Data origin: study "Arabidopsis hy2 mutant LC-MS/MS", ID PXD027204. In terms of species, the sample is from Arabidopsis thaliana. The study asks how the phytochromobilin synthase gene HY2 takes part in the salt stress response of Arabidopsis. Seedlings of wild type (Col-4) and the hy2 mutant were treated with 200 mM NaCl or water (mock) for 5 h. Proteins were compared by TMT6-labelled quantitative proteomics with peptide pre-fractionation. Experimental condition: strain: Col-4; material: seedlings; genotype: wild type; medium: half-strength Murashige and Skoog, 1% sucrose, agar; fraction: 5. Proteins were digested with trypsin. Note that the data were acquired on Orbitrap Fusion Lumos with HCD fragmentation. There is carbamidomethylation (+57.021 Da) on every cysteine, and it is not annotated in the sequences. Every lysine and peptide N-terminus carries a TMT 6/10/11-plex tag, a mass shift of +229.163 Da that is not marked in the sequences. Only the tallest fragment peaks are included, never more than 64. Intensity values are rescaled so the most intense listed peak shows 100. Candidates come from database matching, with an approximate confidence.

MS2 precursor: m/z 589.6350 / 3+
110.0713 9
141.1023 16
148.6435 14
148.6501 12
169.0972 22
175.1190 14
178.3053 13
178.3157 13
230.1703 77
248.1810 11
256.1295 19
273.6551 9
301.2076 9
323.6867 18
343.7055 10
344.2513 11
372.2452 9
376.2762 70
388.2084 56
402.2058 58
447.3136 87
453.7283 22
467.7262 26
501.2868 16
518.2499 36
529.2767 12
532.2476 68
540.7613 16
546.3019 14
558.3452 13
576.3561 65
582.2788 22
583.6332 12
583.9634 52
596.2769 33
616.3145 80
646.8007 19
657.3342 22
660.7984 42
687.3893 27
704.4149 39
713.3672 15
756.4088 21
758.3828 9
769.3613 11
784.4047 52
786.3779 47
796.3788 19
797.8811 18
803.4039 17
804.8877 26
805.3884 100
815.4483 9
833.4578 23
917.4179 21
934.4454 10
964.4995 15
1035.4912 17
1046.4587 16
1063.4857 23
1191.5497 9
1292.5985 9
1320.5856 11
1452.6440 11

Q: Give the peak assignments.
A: 376.28 (y1), 447.31 (y2), 576.36 (y3), 704.41 (y4), 833.46 (y5), 964.50 (y6), 546.30 (b2), 273.66 (b2++), 803.40 (b4), 402.21 (b4++), 934.45 (b5), 467.73 (b5++), 1063.49 (b6), 532.25 (b6++), 1191.55 (b7), 596.28 (b7++), 1320.59 (b8), 660.80 (b8++), 558.35 (y3-H2O), 687.39 (y4-NH3), 343.71 (y4-H2O++), 815.45 (y5-H2O), 529.28 (b2-NH3), 657.33 (b3-NH3), 786.38 (b4-NH3), 917.42 (b5-NH3), 1046.46 (b6-NH3), 1035.49 (a6), 1292.60 (a8), 583.63 (p-H2O+++), 583.96 (p-NH3+++), 230.17 (whole tag)

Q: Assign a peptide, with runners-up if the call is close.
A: RCQEMEQEAK
Match probability: 0.99